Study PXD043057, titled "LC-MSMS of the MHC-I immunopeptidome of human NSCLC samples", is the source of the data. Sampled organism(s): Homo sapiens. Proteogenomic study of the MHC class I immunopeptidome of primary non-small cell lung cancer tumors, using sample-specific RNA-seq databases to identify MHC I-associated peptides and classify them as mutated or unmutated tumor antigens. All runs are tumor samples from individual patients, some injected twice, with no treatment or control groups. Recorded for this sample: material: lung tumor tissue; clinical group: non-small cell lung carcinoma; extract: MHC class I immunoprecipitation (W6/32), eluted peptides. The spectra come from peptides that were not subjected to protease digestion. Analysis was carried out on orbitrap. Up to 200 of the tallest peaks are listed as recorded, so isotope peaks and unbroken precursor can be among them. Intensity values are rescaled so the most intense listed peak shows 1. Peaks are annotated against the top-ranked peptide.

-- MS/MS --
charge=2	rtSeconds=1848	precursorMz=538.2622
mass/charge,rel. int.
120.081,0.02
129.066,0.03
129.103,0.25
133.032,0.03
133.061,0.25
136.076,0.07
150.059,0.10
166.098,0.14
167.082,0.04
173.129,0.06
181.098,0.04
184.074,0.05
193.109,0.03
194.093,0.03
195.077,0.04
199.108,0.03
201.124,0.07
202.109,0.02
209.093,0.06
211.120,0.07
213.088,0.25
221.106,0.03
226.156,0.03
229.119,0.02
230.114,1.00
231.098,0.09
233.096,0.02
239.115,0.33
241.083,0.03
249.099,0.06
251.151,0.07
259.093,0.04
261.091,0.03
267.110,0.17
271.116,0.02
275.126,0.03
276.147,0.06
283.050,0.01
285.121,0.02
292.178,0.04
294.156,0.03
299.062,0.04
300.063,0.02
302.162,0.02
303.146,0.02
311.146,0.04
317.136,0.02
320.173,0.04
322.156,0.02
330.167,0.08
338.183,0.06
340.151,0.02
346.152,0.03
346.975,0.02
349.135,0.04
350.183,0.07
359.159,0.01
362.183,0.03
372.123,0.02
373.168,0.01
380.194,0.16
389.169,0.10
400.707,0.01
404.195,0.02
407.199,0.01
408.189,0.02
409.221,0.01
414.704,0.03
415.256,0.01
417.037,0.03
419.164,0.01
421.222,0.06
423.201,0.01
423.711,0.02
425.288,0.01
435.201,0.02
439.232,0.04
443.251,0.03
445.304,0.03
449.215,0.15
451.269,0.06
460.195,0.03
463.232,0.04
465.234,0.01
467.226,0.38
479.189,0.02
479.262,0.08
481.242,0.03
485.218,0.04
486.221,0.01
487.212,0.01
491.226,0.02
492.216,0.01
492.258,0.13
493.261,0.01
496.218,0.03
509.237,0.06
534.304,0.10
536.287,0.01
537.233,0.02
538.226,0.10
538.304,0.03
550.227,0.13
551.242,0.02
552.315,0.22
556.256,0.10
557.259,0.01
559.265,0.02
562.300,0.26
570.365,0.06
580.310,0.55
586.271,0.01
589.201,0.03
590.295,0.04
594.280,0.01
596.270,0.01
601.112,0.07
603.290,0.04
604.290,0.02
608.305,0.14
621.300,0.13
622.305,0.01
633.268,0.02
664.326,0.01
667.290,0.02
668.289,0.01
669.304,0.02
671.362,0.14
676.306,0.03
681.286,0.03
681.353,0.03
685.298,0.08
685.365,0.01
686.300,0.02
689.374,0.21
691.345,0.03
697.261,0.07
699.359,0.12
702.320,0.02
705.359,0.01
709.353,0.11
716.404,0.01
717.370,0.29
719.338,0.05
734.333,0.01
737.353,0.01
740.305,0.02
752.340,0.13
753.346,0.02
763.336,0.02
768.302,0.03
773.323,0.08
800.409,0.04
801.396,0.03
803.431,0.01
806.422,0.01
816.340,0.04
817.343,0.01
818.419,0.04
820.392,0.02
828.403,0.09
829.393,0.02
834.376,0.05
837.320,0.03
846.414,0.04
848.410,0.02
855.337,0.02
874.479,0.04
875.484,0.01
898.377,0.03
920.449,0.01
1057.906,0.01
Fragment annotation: 133.061 y1, 230.114 y2, 359.159 y3, 496.218 y4, 239.115 b2, 338.183 b3, 467.226 b4, 580.310 b5, 717.370 b6, 846.414 b7, 423.711 b7^2+, 213.088 y2-NH3, 479.189 y4-NH3, 820.392 y7-NH3, 920.449 y8-H2O, 221.106 b2-H2O, 320.173 b3-H2O, 449.215 b4-H2O, 562.300 b5-H2O, 699.359 b6-H2O, 350.183 b6-H2O^2+, 828.403 b7-H2O, 414.704 b7-H2O^2+, 463.232 b8-H2O^2+, 211.120 a2, 439.232 a4, 552.315 a5, 689.374 a6, 818.419 a7, 173.129 int. TV-CO, 201.124 int. TV, 229.119 int. VE, 249.099 int. HE-H2O, 251.151 int. IH, 267.110 int. HE, 330.167 int. TVE, 362.183 int. EIH-H2O, 380.194 int. EIH, 443.251 int. TVEI, 479.262 int. VEIH, 509.237 int. EIHE
Sequences that fit:
1) HTVEIHEPN | 0.99
PTMs: none | Calculated monoisotopic mass: 1074.5094 Da | Error: +0.4 ppm | From protein: Eukaryotic translation initiation factor 4 gamma 1 (EIF4G1, Q04637) | Position in protein: 354-362 | Species: Homo sapiens | Precursor neutral mass: 1074.510 Da | Order taken from the database: H1-T2